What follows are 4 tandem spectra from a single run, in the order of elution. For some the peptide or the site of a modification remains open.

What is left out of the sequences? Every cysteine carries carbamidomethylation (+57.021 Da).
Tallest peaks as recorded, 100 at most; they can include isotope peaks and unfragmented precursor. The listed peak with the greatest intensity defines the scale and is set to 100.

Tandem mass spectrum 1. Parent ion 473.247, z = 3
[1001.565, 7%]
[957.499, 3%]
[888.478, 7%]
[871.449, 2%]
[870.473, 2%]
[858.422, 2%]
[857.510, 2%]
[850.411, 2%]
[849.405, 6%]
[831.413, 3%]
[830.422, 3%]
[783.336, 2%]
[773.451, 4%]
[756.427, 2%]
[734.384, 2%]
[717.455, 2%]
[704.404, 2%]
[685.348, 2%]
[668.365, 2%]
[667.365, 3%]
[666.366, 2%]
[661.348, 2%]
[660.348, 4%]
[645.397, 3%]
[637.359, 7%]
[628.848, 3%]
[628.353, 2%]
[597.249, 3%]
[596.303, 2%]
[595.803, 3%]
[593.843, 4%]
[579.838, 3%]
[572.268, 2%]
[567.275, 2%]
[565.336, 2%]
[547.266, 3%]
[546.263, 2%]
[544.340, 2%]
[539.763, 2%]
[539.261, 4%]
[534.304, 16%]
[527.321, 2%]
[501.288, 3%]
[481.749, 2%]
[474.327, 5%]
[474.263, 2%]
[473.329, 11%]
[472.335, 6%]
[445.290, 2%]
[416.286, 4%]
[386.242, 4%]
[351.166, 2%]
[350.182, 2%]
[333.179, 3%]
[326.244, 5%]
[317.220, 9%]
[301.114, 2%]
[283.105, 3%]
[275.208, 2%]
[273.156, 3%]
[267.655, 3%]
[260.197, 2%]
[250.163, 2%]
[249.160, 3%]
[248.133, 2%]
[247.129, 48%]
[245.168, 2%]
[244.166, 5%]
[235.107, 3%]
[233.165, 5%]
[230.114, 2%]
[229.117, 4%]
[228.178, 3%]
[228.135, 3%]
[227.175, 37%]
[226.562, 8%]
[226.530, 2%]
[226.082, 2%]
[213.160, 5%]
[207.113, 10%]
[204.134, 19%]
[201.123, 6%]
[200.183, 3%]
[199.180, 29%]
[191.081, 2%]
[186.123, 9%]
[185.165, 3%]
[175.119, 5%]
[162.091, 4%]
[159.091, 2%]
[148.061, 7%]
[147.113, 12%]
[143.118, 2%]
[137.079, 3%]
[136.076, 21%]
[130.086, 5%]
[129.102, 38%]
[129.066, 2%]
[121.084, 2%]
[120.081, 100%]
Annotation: 175.119 (y1), 445.290 (y4), 734.384 (y7), 849.405 (y8), 481.749 (y9++), 539.261 (y10++), 595.803 (y11++), 129.066 (b2), 228.135 (b3), 858.422 (b9), 830.422 (a9), 539.763 (y10++ isotope), 596.303 (y11++ isotope), 850.411 (y8 isotope)
Leading candidate: AGVLDIDSSDKAAR
Estimated confidence: high, 90%
Molecular formula: C58H100N18O23
Calculated mass: 1416.7209 Da
Bonds covered: 9 of 13
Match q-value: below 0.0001
Protein's organism: Fervidobacterium pennivorans
Order not fixed by the main ion series: A1-G2, K11-A13

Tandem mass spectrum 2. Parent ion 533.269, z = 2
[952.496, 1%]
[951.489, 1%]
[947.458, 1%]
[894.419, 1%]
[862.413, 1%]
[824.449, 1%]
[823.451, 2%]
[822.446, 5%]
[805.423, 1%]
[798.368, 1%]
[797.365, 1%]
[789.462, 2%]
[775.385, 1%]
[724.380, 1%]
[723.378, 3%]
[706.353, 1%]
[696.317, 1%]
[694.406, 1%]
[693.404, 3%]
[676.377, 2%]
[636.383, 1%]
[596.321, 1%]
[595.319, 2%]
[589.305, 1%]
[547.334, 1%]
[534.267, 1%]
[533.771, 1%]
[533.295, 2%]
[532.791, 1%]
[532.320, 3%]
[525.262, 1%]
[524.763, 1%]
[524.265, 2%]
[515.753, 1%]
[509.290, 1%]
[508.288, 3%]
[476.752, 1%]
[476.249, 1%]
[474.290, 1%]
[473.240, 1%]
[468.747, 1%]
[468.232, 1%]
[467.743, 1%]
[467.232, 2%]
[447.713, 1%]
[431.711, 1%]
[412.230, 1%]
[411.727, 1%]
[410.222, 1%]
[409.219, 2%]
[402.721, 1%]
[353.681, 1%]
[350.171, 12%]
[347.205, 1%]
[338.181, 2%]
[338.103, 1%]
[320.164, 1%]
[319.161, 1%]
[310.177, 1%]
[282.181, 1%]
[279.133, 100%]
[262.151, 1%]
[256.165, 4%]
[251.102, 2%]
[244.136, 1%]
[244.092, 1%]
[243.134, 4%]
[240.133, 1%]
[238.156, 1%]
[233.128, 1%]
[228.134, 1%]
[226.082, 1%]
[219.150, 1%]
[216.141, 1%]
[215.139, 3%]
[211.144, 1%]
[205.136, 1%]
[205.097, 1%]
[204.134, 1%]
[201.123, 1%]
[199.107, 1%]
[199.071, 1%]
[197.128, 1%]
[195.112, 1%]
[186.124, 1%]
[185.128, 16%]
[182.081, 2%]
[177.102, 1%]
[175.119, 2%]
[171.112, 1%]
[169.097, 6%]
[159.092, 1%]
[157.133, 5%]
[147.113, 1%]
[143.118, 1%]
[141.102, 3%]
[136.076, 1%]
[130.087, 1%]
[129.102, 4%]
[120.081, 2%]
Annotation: 175.119 (y1), 262.151 (y2), 409.219 (y3), 508.288 (y4), 636.383 (y5), 693.404 (y6), 347.205 (y6++), 822.446 (y7), 411.727 (y7++), 468.747 (y8++), 244.092 (b2), 676.377 (y6-NH3), 805.423 (y7-NH3), 402.721 (y7-H2O++), 226.082 (b2-H2O), 524.265 (p-H2O++), 120.081 (Imm-F), 410.222 (y3 isotope), 412.230 (y7++ isotope), 509.290 (y4 isotope), 524.763 (p-H2O++ isotope), 525.262 (p-H2O++ 2nd isotope), 694.406 (y6 isotope), 823.451 (y7 isotope), 824.449 (y7 2nd isotope)
Leading candidate: ENEGKVFSR
Estimated confidence: high, 90%
Molecular formula: C45H72N14O16
Calculated mass: 1064.5251 Da
Bonds covered: 8 of 8
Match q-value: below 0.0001
Protein's organism: Fervidobacterium pennivorans
Order not fixed by the main ion series: none

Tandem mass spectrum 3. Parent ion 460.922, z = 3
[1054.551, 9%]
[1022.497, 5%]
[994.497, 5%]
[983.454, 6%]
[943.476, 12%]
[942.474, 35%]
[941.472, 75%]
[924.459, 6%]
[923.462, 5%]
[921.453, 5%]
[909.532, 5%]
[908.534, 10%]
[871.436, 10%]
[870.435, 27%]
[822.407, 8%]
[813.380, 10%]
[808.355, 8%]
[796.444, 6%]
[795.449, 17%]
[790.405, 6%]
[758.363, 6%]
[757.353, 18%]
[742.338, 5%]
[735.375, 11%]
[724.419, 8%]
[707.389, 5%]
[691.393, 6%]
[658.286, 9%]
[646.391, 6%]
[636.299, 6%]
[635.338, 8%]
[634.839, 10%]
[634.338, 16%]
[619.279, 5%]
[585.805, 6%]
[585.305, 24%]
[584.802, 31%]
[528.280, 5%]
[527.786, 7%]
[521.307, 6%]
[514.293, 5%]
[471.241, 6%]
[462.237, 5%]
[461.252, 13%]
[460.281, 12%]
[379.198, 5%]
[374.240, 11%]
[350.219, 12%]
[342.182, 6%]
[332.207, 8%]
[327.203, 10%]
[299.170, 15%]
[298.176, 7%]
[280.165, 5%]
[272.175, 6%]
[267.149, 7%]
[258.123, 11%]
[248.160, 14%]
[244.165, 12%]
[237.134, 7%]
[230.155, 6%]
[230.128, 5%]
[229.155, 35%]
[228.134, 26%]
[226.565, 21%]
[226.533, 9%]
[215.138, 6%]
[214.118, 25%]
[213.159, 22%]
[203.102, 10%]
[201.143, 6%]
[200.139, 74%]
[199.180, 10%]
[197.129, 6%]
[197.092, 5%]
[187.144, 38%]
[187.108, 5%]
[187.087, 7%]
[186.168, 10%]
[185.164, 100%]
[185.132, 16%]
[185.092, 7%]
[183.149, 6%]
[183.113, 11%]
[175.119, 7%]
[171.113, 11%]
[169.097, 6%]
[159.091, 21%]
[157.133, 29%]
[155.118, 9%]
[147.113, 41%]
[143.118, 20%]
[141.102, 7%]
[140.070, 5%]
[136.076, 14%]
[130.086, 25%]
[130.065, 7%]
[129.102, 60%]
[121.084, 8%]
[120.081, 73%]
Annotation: nothing assigned
Leading candidate: no reliable match

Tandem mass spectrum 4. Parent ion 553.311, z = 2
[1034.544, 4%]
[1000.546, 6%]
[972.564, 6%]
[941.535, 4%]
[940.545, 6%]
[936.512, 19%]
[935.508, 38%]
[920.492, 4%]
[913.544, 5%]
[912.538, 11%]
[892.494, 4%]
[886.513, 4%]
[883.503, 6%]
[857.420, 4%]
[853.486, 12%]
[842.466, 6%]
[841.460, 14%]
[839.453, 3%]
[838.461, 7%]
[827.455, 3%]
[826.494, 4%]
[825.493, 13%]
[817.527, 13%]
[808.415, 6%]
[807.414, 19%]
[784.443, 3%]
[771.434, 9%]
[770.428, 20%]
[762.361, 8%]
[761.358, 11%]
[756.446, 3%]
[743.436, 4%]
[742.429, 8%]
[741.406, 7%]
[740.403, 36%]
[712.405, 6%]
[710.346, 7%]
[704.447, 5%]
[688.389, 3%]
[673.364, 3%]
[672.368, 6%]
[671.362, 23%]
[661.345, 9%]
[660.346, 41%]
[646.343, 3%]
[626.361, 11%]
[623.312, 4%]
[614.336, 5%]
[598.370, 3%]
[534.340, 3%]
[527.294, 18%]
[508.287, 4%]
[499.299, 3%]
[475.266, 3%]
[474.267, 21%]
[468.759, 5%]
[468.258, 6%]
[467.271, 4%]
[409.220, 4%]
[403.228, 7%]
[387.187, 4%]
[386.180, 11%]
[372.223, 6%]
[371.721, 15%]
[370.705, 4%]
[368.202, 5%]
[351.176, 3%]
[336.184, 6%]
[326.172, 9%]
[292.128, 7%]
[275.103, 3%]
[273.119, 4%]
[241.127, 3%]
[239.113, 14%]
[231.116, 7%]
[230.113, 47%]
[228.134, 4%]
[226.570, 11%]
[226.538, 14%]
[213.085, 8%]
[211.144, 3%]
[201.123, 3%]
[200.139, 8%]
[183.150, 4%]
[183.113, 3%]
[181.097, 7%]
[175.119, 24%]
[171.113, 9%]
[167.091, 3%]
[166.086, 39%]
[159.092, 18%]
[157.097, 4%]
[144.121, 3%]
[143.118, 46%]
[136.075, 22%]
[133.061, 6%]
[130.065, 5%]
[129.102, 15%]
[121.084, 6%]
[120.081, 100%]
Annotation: 166.086 (y1), 838.461 (y7), 935.508 (y8), 468.258 (y8++), 171.113 (b2), 784.443 (b7), 841.460 (b8), 940.545 (b9), 143.118 (a2), 756.446 (a7), 912.538 (a9), 368.202 (int. PNR), 467.271 (int. PNRV), 671.362 (int. PNRVFG), 120.081 (Imm-F), 121.084 (Imm-F isotope), 144.121 (a2 isotope), 167.091 (y1 isotope), 468.759 (y8++ isotope), 672.368 (int. PNRVFG isotope), 842.466 (b8 isotope), 913.544 (a9 isotope), 936.512 (y8 isotope)
Leading candidate: GLPNRVFGVF
Estimated confidence: very high, 99%
Molecular formula: C53H80N14O12
Calculated mass: 1104.6080 Da
Bonds covered: 5 of 9
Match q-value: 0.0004
Protein's organism: Fervidobacterium pennivorans
Order not fixed by the main ion series: G1-L2, N4-F7

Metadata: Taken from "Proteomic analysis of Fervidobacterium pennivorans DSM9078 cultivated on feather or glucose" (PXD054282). Sample from Fervidobacterium pennivorans DSM 9078. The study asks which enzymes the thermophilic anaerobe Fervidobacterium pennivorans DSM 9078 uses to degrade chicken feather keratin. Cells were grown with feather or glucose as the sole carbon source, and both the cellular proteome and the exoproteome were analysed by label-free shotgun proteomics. Enzymatic digestion was performed using trypsin. What were the spectra measured on? Orbitrap Exploris 480.